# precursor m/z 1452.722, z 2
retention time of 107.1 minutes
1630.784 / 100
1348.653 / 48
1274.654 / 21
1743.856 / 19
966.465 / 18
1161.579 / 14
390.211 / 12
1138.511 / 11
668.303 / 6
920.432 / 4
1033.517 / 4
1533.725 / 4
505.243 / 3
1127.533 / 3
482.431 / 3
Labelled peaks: y3 +TNR at 390.211, y4 +D at 505.243, y5 +Y at 668.303, y8 +GQI at 966.465, y10 +GD at 1138.511, y12 +PL at 1348.653, y14 +GQ at 1533.725, y15 +P at 1630.784, y16 +L at 1743.856, b9 at 920.432, b10 +L at 1033.517, b11 +Q at 1161.579, b12 +L at 1274.654
Candidates, best first:
* VALFSTGDELQLPGQPLGDGQIYDTNR (probable, 90%)
Modifications: none
Formula: C127H198N34O44
Calculated monoisotopic mass: 2903.4301 Da
Intensity explained: 98%
Neutral mass: 2903.429 Da
Residues the ladder does not order: V1-E9, G14-Q15, P16-L17, G18-D19, G20-I22, T25-R27

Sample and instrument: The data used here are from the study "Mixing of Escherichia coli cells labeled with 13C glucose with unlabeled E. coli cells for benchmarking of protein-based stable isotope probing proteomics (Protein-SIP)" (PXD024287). Sample organism: Escherichia coli. Benchmark for protein-based stable isotope probing (Protein-SIP) algorithms. Escherichia coli was grown to near-complete labeling on M9 glucose in which 1% or 10% of the glucose was single-carbon (13C2) or fully labeled (13C1-6) 13C glucose, in triplicate cultures. Labeled cells were then mixed with unlabeled cells at fixed ratios (50% to 99% unlabeled) to test quantification of partial labeling. The sample: strain: K-12; material: cell pellet; medium: M9 minimal medium with glucose. Proteolysis was carried out with trypsin. Fragmentation was carried out by HCD, with Q Exactive Plus as the instrument.